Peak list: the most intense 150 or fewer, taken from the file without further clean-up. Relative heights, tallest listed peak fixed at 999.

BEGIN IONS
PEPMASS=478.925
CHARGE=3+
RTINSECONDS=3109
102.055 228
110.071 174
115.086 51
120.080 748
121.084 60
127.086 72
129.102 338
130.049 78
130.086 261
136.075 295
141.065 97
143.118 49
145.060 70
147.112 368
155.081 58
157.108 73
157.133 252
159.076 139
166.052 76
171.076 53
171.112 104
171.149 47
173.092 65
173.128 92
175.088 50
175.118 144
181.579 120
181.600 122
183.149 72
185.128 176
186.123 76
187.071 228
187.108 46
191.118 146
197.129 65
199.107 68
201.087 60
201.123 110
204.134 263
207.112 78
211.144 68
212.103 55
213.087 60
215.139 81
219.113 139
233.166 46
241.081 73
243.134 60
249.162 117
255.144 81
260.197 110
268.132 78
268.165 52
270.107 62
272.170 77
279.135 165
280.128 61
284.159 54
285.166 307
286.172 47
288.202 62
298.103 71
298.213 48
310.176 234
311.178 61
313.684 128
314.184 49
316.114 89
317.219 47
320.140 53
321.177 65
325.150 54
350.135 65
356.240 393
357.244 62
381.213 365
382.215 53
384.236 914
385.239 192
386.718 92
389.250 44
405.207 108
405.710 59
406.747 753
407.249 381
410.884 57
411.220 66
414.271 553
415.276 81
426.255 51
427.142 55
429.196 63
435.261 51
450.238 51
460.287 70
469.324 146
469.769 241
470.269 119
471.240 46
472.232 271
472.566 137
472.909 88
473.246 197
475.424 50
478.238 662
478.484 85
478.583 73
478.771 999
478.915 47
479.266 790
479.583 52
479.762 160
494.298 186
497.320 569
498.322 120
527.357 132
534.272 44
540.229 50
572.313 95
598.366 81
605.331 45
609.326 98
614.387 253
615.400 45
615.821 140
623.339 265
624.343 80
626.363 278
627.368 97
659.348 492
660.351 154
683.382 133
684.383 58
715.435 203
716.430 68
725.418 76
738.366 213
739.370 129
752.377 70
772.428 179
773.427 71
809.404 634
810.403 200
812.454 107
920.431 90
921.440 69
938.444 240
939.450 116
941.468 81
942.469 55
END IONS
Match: RQVLEGEEIAYK
ID confidence: 0.99
Calculated monoisotopic mass: 1433.7514 Da; Matched intensity: 37%; Backbone bonds with an ion: 10 of 11; Protein match: Lamin-B2 (LMNB2, Q03252); Protein positions: 505-516; Protein's organism: Homo sapiens; Precursor neutral mass: 1433.753 Da; Residues whose order the peaks leave open: R1-Q2
Identified fragments: imm(E) 102.055 | y1-H2O 129.102 | y1-NH3 130.086 | imm(Y) 136.075 | y1 147.112 | b4²⁺ 249.162 | b2 285.166 | b2 iso1 286.172 | internal-EGE-H2O 298.103 | y2 310.176 | y2 iso1 311.178 | b5²⁺ 313.684 | b5²⁺ iso1 314.184 | internal-EGE 316.114 | a3 356.240 | a3 iso1 357.244 | y3 381.213 | y3 iso1 382.215 | b3 384.236 | b3 iso1 385.239 | y7²⁺ 405.207 | y7²⁺ iso1 405.710 | internal-LEGE 429.196 | a4 469.324 | b8²⁺ 471.240 | precursor-NH3³⁺ 473.246 | y4 494.298 | b4 497.320 | b4 iso1 498.322 | a5 598.366 | y5-H2O 605.331 | y5 623.339 | y5 iso1 624.343 | b5 626.363 | b5 iso1 627.368 | b6 683.382 | b6 iso1 684.383 | y6 752.377 | y7 809.404 | y7 iso1 810.403 | y8-H2O 920.431 | y8-H2O iso1 921.440 | y8 938.444 | y8 iso1 939.450 | b8 941.468 | b8 iso1 942.469
Likely interfering peptide: SGPTSLPLGK (2+, m/z 478.77): b2 145.060 | y2 204.134 | y3 317.219 | y4 414.271 | y5 527.357 | y6 614.387 | y7 715.435

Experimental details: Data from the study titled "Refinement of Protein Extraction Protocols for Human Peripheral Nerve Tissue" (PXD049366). Sample source (organism): Homo sapiens. Sample details: material: sural nerve tissue, fresh frozen; extract: RIPA buffer then 8 M urea, Bullet Blender; dose: 4700 µg tissue. Peptides were generated by digestion with trypsin. Instrument: Orbitrap Eclipse, HCD.